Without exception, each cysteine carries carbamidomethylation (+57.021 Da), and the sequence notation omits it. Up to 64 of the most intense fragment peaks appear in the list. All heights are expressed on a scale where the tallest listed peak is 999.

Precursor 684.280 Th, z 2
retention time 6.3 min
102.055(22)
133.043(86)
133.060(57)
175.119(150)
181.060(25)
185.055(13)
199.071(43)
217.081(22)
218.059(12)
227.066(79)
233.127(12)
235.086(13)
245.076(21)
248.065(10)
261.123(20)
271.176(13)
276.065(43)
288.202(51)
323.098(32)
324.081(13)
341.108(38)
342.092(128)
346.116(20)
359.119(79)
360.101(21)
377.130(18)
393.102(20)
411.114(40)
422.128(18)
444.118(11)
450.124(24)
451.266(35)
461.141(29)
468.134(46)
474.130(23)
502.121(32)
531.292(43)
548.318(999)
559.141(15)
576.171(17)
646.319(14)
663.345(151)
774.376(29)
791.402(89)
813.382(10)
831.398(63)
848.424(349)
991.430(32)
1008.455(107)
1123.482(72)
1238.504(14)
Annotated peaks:
175.119  y1
288.202  y2
451.266  y3
548.318  y4
663.345  y5
791.402  y6
848.424  y7
1008.455  y8
1123.482  y9
1238.504  y10
245.076  b2
360.101  b3
271.176  y2-17
531.292  y4-17
646.319  y5-17
774.376  y6-17
831.398  y7-17
991.430  y8-17
227.066  b2-18
342.092  b3-18
502.121  b4-18
559.141  b5-18
102.055  a1
217.081  a2
218.059  int. CG
233.127  int. PY-28
261.123  int. PY
276.065  int. DC
346.116  int. CGQ
461.141  int. DCGQ
133.043  immonium C(cam)
Best hit: EDDCGQDPYIR (prob. 99%)
Mods: only the fixed ones | Elemental formula: C55H82N16O23S | Bonds covered: 10 of 10

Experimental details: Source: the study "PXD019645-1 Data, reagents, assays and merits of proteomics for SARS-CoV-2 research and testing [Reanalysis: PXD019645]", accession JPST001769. Proteolytic enzyme: trypsin. Spectra were acquired on Orbitrap Fusion Lumos.